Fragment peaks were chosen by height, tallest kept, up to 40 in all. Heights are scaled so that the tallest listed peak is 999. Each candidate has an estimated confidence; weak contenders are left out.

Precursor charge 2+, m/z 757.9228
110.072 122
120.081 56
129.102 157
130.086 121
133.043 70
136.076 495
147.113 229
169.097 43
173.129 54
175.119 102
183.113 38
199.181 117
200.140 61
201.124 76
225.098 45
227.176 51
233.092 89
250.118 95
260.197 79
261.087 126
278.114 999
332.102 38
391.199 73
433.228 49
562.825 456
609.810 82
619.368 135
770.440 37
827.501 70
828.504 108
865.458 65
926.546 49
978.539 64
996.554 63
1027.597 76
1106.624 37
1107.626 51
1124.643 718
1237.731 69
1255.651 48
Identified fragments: 147.113 -> y1+ +K, 260.197 -> y2+ +I, 926.546 -> y8+, 1027.597 -> y9+ +T, 1124.643 -> y10+ +P, 562.825 -> y10++, 1237.731 -> y11+ +L, 619.368 -> y11++, 278.114 -> b2+ +YN, 391.199 -> b3+ +L, 1255.651 -> b11+, 129.102 -> y1-H2O+, 130.086 -> y1-NH3+, 1106.624 -> y10-H2O+, 1107.626 -> y10-NH3+, 261.087 -> b2-NH3+, 250.118 -> a2+, 136.076 -> imm(Y)
Peptide candidates:
* YNLPTGVRPEQIK (firm)
Calculated monoisotopic mass: 1513.8253 Da
Mass error: +3.8 ppm
Bond coverage: 6 of 12
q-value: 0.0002
Protein match: SHSP domain-containing protein (hsp-17, Q20660)
Organism: Caenorhabditis elegans
Neutral mass: 1513.831 Da

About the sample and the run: The study covers Caenorhabditis elegans and Homo sapiens. Enzymatic digestion was performed using trypsin. Fragment spectra were generated by HCD and measured on Q Exactive HF.